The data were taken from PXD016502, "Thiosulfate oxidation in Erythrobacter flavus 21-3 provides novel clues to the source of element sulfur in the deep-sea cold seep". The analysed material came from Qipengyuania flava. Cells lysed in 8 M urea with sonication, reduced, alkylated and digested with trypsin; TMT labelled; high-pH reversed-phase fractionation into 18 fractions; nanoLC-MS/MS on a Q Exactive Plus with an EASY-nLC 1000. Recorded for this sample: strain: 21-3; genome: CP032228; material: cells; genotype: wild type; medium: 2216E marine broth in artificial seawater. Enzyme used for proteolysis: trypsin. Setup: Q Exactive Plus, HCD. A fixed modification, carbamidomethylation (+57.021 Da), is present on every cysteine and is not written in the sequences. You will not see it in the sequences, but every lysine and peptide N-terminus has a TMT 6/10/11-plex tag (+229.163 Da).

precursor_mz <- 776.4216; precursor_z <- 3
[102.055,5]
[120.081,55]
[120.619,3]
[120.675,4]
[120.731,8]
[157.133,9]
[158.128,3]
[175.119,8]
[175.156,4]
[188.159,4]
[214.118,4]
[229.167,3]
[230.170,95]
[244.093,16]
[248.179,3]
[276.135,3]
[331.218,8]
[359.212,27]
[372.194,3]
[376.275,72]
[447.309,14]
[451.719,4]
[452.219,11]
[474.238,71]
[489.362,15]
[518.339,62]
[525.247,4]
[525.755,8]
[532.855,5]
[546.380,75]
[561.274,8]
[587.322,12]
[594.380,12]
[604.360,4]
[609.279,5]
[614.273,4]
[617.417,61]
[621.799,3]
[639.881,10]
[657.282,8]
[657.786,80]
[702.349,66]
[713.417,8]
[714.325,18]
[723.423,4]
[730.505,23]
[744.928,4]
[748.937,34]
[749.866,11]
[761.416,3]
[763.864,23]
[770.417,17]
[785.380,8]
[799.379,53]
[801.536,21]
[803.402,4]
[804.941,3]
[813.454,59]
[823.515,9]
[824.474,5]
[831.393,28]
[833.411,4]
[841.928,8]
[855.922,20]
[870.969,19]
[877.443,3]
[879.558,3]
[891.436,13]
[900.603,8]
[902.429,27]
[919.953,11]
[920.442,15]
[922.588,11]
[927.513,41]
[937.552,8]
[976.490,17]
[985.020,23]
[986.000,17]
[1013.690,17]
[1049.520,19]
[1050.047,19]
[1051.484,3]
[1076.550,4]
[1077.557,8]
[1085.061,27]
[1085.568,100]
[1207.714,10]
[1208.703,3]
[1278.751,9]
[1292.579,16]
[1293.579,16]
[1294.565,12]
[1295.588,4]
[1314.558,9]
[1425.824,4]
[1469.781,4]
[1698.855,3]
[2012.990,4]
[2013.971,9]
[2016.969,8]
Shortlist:
- EDIDEAFAGDIVAIAGLK and a sodium ion in place of a proton (+21.982 Da), position not fixed by the fragments	highly likely, 90%
Protein's organism: Qipengyuania flava | Observed mass: 2326.243 Da
Peak identities:
102.055  E immonium
120.081  F immonium
230.170  tag ion
276.135  internal FAG
331.218  a1
359.212  b1
376.275  y1
474.238  b2
489.362  y2
546.380  y3
587.322  b3
604.360  y10²⁺
617.417  y4
639.881  y11²⁺
702.349  b4
713.417  y12²⁺
730.505  y5
748.937  y13²⁺
770.417  precursor-H2O³⁺
801.536  y6
803.402  a5
804.941  y14-NH3²⁺
813.454  y14²⁺
831.393  b5
870.969  y15²⁺
900.603  y7
902.429  b6
927.513  y16²⁺
985.020  y17²⁺
1013.690  y8
1207.714  y10
1278.751  y11
1314.558  b10
1425.824  y12